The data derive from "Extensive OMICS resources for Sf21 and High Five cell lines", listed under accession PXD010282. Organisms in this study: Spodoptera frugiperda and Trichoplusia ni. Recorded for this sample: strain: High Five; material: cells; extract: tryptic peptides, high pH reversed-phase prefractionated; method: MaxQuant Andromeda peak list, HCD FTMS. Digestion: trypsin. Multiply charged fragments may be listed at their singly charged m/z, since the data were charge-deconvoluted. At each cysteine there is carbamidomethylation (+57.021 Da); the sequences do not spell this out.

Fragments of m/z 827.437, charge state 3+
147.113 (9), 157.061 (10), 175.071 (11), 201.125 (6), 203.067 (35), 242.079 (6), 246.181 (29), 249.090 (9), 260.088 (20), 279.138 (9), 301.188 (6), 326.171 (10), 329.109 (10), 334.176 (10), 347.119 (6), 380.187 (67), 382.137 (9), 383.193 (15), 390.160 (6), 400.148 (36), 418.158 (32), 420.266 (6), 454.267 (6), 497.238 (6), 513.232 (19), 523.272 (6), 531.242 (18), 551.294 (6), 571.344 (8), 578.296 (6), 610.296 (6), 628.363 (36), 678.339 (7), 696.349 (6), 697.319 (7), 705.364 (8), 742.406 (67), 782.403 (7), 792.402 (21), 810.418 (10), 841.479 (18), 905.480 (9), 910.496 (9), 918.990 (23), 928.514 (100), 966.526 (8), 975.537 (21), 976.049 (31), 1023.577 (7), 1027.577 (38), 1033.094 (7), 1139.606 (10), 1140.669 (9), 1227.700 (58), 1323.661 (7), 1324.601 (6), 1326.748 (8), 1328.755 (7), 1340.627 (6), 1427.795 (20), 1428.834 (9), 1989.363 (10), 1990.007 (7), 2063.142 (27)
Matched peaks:
- y1 +K, 147.113
- y2 +V, 246.181
- y5 +PLD, 571.344
- y6 +G, 628.363
- y7 +N, 742.406
- y8 +V, 841.479
- y9 +S, 928.514
- y10 +V, 1027.577
- y11 +L, 1140.669
- y12 +S, 1227.700
- y13 +V, 1326.748
- y14 +T, 1427.795
- y18++, 918.990
- y19++ +L, 975.537
- y20 +I, 2063.142
- y23++ +GSA, 1139.606
- b2 +SD, 203.067
- b3 +G, 260.088
- b4 +S, 347.119
- b5 +A, 418.158
- b6 +I, 531.242
- b14, 1340.627
- y9-H2O, 910.496
- y19-H2O++, 966.526
- y20-NH3++, 1023.577
- b3-H2O, 242.079
- b4-H2O, 329.109
- b5-H2O, 400.148
- b6-H2O, 513.232
- b21-NH3, 1990.007
- a2, 175.071
- a5, 390.160
- int LS, 201.125
- int PLD, 326.171
- int GPLD, 383.193
Rank 1: SDGSAILSQGHTVSLVSVNGPLDVK, near certain, 99%
Formula: C106H178N30O38; Calculated monoisotopic mass: 2479.2918 Da; Share of listed intensity explained: 70%; Cleavages seen: 18 of 24; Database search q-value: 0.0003; From protein: Exosome complex component RRP46 (LOC113504955, A0A7E5WSY7); Protein positions: 26-50; Organism: Trichoplusia ni; Precursor neutral mass: 2479.289 Da